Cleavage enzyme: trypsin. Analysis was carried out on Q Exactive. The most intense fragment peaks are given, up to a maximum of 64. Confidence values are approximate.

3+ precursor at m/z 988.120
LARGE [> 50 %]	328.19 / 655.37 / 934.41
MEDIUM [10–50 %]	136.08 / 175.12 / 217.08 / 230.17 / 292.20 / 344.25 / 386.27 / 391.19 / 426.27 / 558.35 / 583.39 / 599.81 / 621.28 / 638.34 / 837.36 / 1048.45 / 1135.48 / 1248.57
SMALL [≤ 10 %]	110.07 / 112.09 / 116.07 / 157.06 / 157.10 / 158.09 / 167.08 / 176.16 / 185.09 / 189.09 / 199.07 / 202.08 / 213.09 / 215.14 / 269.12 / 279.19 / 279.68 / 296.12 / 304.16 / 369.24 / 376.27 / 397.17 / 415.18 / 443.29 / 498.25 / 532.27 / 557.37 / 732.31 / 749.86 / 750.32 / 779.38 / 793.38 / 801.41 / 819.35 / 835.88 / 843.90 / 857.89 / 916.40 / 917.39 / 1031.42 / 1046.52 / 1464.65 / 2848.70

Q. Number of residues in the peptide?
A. Peptide length = 25 residues.

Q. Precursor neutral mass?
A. 2961.338 Da, where the mass equals 3 times (m/z − 1.00728).

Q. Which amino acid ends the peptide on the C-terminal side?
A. Arginine, R.

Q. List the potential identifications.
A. [+229.1629]-RGPN[+0.9840]YTSGYGTNSELSNPSETESER
Probability: 98%
Alternatives: -

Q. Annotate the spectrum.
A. imm. R-NH3 112.09, imm. Y 136.08, int PS-CO 157.10, y1-NH3 158.09, int PS-H2O 167.08, y1 175.12, int PS 185.09, int TS 189.09, int SE-H2O 199.07, int NS 202.08, int PN[+0.9840] 213.09, int SE 217.08, tag ion 230.17, y2 304.16, b4²⁺ 328.19, b1 386.27, y3 391.19, int PSET 415.18, b2-NH3 426.27, b2 443.29, b8²⁺ 532.27, y5 621.28, b4-NH3 638.34, b4 655.37, y6-H2O 732.31, b12²⁺ 749.86, y6 750.32, b13²⁺ 793.38, b5-NH3 801.41, y7-H2O 819.35, y7 837.36, b14²⁺ 857.89, y8-H2O 916.40, y8 934.41, y9-NH3 1031.42, y9 1048.45, y10 1135.48, y11 1248.57, y13 1464.65

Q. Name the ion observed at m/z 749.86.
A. The ion at m/z 749.86 is b12²⁺, corresponding to the first 12 residues (RGPNYTSGYGTN), charge 2+.

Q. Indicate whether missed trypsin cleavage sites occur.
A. Cleavage was missed after R1, for a total of 1.

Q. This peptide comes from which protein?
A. RNA-binding protein FXR1 (FXR1, P51114), residues 391 to 415.

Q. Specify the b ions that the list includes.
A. b1, b2, b4, b8, b12, b13 and b14.